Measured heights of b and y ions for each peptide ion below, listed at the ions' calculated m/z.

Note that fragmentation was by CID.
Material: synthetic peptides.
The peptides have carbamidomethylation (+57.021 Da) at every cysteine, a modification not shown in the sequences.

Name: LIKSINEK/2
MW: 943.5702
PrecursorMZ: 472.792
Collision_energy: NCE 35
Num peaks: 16
147.113 6 y1+
227.175 17 b2+
276.155 3 y2+
295.661 3 y5++
355.270 7 b3+
359.708 84 y6++
390.198 16 y3+
399.740 6 b7++
416.250 28 y7++
442.302 12 b4+
503.282 14 y4+
555.386 7 b5+
590.314 58 y5+
718.409 100 y6+
798.472 4 b7+
831.493 3 y7+

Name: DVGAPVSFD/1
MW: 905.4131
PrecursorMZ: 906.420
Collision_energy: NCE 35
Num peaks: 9
343.161 2 b4+
368.145 2 y3+
539.282 19 b6+
564.266 100 y5+
626.314 15 b7+
635.304 10 y6+
692.325 21 y7+
773.383 70 b8+
791.393 3 y8+

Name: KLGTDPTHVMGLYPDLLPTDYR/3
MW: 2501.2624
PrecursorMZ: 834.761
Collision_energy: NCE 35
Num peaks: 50
326.158 2 y5++
338.182 21 y2+
400.255 1 b4+
425.725 3 b8++
439.243 2 y7++
475.259 4 b9++
515.282 7 b5+
540.779 6 b10++
545.282 12 y9++
554.257 2 y4+
569.290 6 b11++
612.335 5 b6+
625.832 31 b12++
626.814 12 y10++
651.310 44 y5+
683.356 2 y11++
707.363 100 b13++
711.867 4 y12++
713.383 3 b7+
755.890 5 b14++
764.394 12 y6+
777.387 7 y13++
813.403 19 b15++
826.921 3 y14++
850.442 4 b8+
869.945 8 b16++
877.478 12 y7+
895.451 1 y15++
926.487 41 b17++
945.975 2 y16++
949.510 5 b9+
975.014 2 b18++
992.505 6 y8+
994.501 9 y17++
1025.537 3 b19++
1052.014 3 y18++
1080.551 3 b10+
1083.051 24 b20++
1089.557 92 y9+
1102.538 1 y19++
1131.049 5 y20++
1137.572 1 b11+
1164.583 2 b21++
1187.591 6 y21++
1250.656 6 b12+
1252.621 13 y10+
1365.705 2 y11+
1413.719 9 b13+
1422.726 4 y12+
1553.767 2 y13+

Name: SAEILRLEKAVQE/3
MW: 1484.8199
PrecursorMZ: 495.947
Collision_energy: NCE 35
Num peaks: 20
148.060 2 y1+
159.076 8 b2+
288.119 6 b3+
335.698 4 b6++
392.240 1 b7++
401.203 6 b4+
456.761 2 b8++
486.777 3 y8++
514.287 2 b5+
543.319 16 y9++
556.327 2 b10++
574.320 2 y5+
599.861 28 y10++
605.861 5 b11++
664.383 100 y11++
670.388 31 b6+
699.901 6 y12++
703.362 1 y6+
816.446 3 y7+
912.515 5 b8+

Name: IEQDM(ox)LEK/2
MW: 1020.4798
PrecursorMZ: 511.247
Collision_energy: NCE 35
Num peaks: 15
147.113 1 y1+
243.134 28 b2+
276.155 3 y2+
371.193 5 b3+
389.239 5 y3+
390.184 9 y6++
454.705 6 y7++
486.219 4 b4+
536.275 5 y4+
633.255 2 b5+
651.302 22 y5+
746.339 6 b6+
779.360 100 y6+
875.382 12 b7+
908.403 16 y7+

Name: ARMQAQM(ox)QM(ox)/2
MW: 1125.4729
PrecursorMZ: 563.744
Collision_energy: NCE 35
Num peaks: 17
166.053 30 y1+
228.146 25 b2+
294.112 20 y2+
359.186 25 b3+
417.191 10 b7++
441.147 100 y3+
481.221 70 b8++
487.245 100 b4+
528.225 25 y8++
558.282 70 b5+
569.206 10 y4+
640.243 55 y5+
686.340 90 b6+
768.302 20 y6+
833.376 80 b7+
899.342 60 y7+
961.434 70 b8+

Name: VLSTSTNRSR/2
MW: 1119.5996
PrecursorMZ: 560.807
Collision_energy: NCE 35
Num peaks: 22
175.119 38 y1+
213.160 32 b2+
262.151 25 y2+
300.192 8 b3+
317.175 12 y5++
360.691 32 y6++
401.239 5 b4+
411.215 22 y7++
418.252 15 y3+
454.731 100 y8++
473.751 2 b9++
488.271 12 b5+
511.273 73 y9++
532.295 20 y4+
589.319 5 b6+
633.343 8 y5+
703.362 62 b7+
720.375 30 y6+
821.422 5 y7+
859.463 27 b8+
908.454 35 y8+
946.495 38 b9+